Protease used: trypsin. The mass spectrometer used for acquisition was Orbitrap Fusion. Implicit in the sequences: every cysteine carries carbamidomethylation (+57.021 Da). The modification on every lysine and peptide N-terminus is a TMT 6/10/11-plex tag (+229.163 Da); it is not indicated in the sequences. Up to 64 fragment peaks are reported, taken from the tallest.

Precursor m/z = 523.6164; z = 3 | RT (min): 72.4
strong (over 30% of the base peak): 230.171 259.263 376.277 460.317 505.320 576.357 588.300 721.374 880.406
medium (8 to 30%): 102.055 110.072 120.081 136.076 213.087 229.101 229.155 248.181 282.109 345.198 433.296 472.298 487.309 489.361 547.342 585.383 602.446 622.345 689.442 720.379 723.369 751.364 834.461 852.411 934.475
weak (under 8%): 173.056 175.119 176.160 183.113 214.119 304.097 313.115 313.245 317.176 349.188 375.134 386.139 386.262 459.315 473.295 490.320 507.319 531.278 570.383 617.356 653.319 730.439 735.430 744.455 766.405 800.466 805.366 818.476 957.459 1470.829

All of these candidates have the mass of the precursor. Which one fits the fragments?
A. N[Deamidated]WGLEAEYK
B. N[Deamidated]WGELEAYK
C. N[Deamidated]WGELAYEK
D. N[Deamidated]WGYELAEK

D. Totals of matched b and y ions: 4 for A, 4 for B, 5 for C and 9 for D.

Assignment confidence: very high
Ions assigned:
102.06 imm. E
136.08 imm. Y
230.17 cleaved tag
345.20 b1
376.28 y1
487.31 y2-H2O
505.32 y2
531.28 b2
576.36 y3
588.30 b3
689.44 y4
723.37 a4
751.36 b4
800.47 y5-H2O
852.41 a5
880.41 b5